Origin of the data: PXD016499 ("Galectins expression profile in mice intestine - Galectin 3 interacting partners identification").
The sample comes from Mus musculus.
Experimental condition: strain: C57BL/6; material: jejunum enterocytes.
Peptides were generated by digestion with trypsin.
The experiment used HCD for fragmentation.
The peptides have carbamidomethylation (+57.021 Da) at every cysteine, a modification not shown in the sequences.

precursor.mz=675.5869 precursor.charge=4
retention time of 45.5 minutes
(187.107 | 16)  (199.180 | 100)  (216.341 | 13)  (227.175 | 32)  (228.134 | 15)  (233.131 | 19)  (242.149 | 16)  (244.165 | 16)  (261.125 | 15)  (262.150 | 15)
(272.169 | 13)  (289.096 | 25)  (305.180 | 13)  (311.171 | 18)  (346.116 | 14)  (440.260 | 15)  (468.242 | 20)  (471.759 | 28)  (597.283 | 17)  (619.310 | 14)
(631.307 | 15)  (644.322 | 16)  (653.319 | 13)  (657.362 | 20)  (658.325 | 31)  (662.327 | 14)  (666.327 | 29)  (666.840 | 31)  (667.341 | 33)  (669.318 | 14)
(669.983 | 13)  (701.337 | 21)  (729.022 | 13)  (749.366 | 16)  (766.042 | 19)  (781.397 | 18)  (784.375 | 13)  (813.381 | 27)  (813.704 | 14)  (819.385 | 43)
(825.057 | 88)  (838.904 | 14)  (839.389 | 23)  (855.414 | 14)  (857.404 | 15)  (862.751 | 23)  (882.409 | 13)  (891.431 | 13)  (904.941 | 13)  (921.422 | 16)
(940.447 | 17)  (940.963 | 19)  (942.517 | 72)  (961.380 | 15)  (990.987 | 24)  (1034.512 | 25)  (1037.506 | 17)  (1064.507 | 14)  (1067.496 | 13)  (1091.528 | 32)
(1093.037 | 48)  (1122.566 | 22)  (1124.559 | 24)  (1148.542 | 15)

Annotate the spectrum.
305.180 = y_3 +GTK | 468.242 = y_4 +Y | 597.283 = y_5 +E | 781.397 = y_7 +AL | 1037.506 = y_9 +QQ | 1124.559 = y_10 +S | 631.307 = y_11 2+ +H | 940.447 = y_17 2+ | 990.987 = y_18 2+ +T | 1064.507 = y_19 2+ +F | 1093.037 = y_20 2+ +G | 729.022 = y_20 3+ | 825.057 = y_22 3+ +CQ | 862.751 = y_23 3+ +I | 227.175 = b_2 +II | 838.904 = y_15-H2O 2+ | 839.389 = y_15-NH3 2+ | 1148.542 = y_21-NH3 2+ | 701.337 = b_6-H2O | 199.180 = a_2 | 346.116 = int CQG

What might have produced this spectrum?
IICQGFTGKQGTFHSQQALEYGTK 99%

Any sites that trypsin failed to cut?
After K9; 1 in total.

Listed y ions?
y3, y4, y5, y7, y9, y10, y11, y17, y18, y19, y20, y22 and y23.

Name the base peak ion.
The peak at m/z 199.180 belongs to a_2, i.e. the first 2 residues (II), charge 1+, minus CO.